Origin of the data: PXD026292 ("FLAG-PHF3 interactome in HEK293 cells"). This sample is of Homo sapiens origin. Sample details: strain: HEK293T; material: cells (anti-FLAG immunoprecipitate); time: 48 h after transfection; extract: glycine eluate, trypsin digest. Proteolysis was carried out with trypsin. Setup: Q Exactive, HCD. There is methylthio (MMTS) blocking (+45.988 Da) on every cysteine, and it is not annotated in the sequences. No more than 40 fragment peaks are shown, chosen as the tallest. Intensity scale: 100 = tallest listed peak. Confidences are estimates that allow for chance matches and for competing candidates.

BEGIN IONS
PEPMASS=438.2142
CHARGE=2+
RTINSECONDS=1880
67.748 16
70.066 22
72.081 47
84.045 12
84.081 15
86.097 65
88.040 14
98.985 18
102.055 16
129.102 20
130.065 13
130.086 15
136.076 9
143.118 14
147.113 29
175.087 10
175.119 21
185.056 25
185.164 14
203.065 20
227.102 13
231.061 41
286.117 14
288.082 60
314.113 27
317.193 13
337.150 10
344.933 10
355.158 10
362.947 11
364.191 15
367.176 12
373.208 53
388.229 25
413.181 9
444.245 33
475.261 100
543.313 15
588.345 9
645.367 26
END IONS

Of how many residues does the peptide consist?
Residues: 9.

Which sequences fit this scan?
1. DDGLSAAAR, 0.99

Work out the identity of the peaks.
y1 (175.119), y3 (317.193), y4 (388.229), y5 (475.261), y6 (588.345), y7 (645.367), b2 (231.061), b3 (288.082), a1 (88.040), a2 (203.065), L/I immonium (86.097)

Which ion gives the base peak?
m/z 475.261 is labelled y5, which refers to the last 5 residues (SAAAR), charge 1+.

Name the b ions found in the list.
b2 and b3.

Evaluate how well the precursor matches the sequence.
m/z calculated: 438.2145. Resulting error: -0.7 ppm.